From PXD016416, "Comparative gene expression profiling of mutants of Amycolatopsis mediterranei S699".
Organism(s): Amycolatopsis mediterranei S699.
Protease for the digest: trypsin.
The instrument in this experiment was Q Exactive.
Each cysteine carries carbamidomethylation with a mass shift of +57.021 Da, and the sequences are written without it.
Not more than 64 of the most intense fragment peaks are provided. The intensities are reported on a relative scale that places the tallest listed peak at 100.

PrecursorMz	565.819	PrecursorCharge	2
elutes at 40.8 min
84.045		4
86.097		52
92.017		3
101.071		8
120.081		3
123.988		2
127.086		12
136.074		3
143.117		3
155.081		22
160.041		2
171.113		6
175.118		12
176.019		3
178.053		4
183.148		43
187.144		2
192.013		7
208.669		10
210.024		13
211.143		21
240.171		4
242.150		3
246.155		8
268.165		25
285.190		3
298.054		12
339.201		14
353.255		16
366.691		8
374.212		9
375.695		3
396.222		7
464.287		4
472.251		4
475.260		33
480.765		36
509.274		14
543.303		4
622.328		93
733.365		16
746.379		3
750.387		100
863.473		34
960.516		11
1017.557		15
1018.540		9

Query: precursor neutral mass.
1129.623 Da, calculated as (m/z − 1.00728) × 2.

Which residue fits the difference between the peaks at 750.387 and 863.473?
The step is 113.086; leucine or isoleucine (L/I) has residue mass 113.084 and matches it.

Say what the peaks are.
ion	m/z
y1	175.118
y2	246.155
y3	374.212
y4	475.260
y5	622.328
y6	750.387
y6^2	375.695
y7	863.473
y8	960.516
y8^2	480.765
y9	1017.557
y9^2	509.274
b2	171.113
b3	268.165
y6-NH3	733.365
y6-H2O^2	366.691
y8-NH3^2	472.251
a2	143.117
a3	240.171
internal-GP-CO	127.086
internal-GP	155.081
internal-PL-CO	183.148
internal-PL	211.143
internal-LQ	242.150
internal-PLQ	339.201
internal-GPLQ	396.222
Q-NH3 immonium	84.045
L/I immonium	86.097
Q immonium	101.071
F immonium	120.081

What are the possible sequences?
{"LGPLQFTQAR": 0.99}

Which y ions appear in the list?
y1, y2, y3, y4, y5, y6, y7, y8 and y9.

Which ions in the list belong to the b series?
b2 and b3.

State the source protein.
Cytochrome P450 (RAM_03315, A0A9R0NR81), residues 302 to 311.